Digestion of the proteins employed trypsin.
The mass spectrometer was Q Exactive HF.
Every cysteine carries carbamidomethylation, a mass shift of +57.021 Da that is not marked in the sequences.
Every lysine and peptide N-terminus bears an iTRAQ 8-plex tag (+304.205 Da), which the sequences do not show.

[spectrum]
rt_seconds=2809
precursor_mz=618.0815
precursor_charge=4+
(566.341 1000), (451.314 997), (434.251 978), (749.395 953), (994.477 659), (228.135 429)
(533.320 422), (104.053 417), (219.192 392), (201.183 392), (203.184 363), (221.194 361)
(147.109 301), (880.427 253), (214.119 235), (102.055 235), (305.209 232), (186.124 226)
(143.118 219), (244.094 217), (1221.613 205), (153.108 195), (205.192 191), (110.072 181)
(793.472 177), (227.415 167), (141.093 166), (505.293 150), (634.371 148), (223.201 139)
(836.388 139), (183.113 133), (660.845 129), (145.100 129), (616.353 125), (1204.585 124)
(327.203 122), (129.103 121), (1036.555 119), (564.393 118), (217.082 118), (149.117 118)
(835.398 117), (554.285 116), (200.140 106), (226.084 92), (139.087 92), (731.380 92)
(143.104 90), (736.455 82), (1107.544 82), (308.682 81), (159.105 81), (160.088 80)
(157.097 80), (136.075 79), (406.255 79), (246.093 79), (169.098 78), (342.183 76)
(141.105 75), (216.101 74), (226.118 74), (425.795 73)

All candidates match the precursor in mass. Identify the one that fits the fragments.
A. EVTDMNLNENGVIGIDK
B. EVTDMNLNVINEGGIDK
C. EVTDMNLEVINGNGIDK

EVTDMNLNVINEGGIDK, option B.

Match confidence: secure
Peak identities: y1 +K 451.314, y2 +D 566.341, y4 +GI 736.455, y5 +G 793.472, y7 +NE 1036.555, b1 +E 434.251, b2 +V 533.320, b3 +T 634.371, b4 +D 749.395, b5 +M 880.427, b6 +N 994.477, b7 +L 1107.544, b8 +N 1221.613, b3-H2O 616.353, b4-H2O 731.380, b8-NH3 1204.585, a1 406.255, internal NV-CO 186.124, internal NL-CO 200.140, internal NV 214.119, internal TD 217.082, internal NL 228.135, internal NE 244.094, internal LNV 327.203, imm. E 102.055, imm. M 104.053, tag ion 305.209